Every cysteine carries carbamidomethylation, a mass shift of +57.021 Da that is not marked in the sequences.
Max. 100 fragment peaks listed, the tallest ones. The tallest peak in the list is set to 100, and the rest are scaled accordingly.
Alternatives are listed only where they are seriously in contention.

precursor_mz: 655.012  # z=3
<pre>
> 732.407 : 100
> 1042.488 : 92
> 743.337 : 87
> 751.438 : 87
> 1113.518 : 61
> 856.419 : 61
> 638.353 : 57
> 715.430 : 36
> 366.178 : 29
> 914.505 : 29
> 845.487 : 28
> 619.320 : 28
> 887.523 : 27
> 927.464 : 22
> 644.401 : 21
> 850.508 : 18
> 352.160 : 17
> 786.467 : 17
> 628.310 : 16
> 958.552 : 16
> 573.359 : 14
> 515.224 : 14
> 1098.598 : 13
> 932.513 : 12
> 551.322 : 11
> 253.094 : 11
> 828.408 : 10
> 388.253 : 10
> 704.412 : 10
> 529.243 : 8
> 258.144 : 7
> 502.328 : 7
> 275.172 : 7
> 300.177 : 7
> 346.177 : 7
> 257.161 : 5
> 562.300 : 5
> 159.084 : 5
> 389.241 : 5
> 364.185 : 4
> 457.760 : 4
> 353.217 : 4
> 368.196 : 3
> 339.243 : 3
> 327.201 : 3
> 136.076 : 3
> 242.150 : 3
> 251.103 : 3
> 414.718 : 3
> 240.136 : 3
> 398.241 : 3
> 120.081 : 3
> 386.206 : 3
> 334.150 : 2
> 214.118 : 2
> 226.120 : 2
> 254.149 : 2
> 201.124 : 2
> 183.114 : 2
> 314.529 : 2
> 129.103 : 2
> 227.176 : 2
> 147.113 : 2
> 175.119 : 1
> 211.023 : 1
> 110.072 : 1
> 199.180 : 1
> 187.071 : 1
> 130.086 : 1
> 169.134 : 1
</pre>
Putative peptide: DVHYLDLADAVISYLQK [almost certain]
Mods: none; Elemental formula: C90H139N21O28; Monoisotopic mass: 1962.0098 Da; Matched intensity: 56%; Precursor neutral mass: 1962.014 Da
Ions assigned:
147.113 y1
275.172 y2
388.253 y3
551.322 y4
638.353 y5
751.438 y6
850.508 y7
352.160 b3
515.224 b4
628.310 b5
743.337 b6
856.419 b7
927.464 b8
1042.488 b9
1113.518 b10
129.103 y1-18
130.086 y1-17
257.161 y2-18
258.144 y2-17
334.150 b3-18
183.114 internal IS-18
187.071 internal AD
201.124 internal IS
242.150 internal LQ
251.103 internal SY
346.177 internal ISY-18
364.185 internal ISY
529.243 internal HYLD
110.072 H immonium
136.076 Y immonium
Looks chimeric with: DHLPVGLLSAATAAAALLEK, charge 3, m/z 654.38; its peaks: b2 253.094, b3 366.178, y3 389.241, y4 502.328, b5 562.300, y5 573.359, b6 619.320, y6 644.401, b7 732.407, b8 845.487, y9 887.523

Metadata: Species in the dataset: Homo sapiens and Toxoplasma gondii RH. The sample: strain: RH AP2XII-1 mAID / AP2XI-2 mAID; material: infected human foreskin fibroblast cells; genotype: AP2XII-1 and AP2XI-2 conditional double knockdown (auxin-inducible degron); treatment: indole-3-acetic acid (AP2 depletion); time: 48 h; medium: DMEM with 10% fetal bovine serum. Proteins were cut into peptides with trypsin. Instrument used: Q Exactive HF.